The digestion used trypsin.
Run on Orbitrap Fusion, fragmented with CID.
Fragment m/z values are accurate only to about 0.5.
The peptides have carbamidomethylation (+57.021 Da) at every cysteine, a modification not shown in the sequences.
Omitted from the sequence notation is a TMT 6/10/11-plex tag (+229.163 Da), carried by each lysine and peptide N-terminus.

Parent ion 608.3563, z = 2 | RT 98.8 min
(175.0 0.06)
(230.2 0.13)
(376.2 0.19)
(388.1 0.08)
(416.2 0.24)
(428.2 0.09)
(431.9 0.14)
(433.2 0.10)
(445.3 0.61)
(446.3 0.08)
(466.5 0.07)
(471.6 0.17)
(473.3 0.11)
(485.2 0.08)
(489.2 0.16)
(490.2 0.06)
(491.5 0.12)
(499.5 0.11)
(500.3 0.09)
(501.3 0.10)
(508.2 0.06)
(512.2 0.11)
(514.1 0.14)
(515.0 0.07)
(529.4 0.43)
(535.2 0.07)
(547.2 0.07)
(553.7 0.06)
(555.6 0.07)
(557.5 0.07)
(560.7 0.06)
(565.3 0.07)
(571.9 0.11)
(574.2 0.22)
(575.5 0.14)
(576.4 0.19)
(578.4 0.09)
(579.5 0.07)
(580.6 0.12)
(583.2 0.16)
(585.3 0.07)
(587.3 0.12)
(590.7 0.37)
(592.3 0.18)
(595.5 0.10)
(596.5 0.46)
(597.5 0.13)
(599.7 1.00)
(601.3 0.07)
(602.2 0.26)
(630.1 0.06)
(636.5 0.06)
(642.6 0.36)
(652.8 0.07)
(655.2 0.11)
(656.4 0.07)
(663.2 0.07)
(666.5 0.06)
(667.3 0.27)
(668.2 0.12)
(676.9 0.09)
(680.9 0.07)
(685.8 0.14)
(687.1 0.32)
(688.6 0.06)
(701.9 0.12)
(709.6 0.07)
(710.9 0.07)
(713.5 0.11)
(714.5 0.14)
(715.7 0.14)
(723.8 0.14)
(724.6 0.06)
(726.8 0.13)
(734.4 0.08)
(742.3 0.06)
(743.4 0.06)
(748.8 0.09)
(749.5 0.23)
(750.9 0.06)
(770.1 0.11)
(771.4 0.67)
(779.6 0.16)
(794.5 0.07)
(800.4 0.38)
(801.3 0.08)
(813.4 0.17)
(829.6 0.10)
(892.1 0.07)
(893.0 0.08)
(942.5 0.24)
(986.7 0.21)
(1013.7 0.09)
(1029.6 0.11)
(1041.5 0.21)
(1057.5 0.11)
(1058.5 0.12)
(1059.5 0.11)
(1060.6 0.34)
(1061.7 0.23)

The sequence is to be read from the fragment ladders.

The uncharged mass of the precursor at m/z 608.3563 (2+) is 1214.698 Da.

With water plus a proton (19.018) as the starting point, the y ladder from the C-terminus reads:
y1 175.0: +156.0 = R
y? 445.3: +270.3 = perhaps N + R (order unknown)
y? 574.2: +128.9 = E
y? 687.1: +112.9 = L/I
y? 800.4: +113.3 = L/I
From the last y ion to the whole peptide (MH+): 415.3 = W with the terminal +229.16

From a start of one proton (1.007), the b ions read from the N-terminal end:
b1 416.2: +415.2 = W with the terminal +229.16
b2 529.4: +113.2 = L/I
b3 642.6: +113.2 = L/I
b4 771.4: +128.8 = E
b6 942.5: +171.1 = perhaps G + N (order unknown)
b7 1041.5: +99.0 = V
Remainder from the last b ion to MH+ minus water: 156.2 = R

Together the steps give WLLE[171.1]VR, with each open stretch written as its mass. L is written for L/I.

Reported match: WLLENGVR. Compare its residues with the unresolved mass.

Gap 171.1 -> NG (171.064)
The whole peptide comes to 1214.697 Da, against 1214.698 measured.

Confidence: 99%
Annotation:
175.0: y1
388.1: a1
416.2: b1
445.3: y4
446.3: y4 M+1
501.3: a2
529.4: b2
574.2: y5
599.7: parent-H2O++
642.6: b3
687.1: y6
743.4: a4
771.4: b4
800.4: y7
801.3: y7 M+1
942.5: b6
1041.5: b7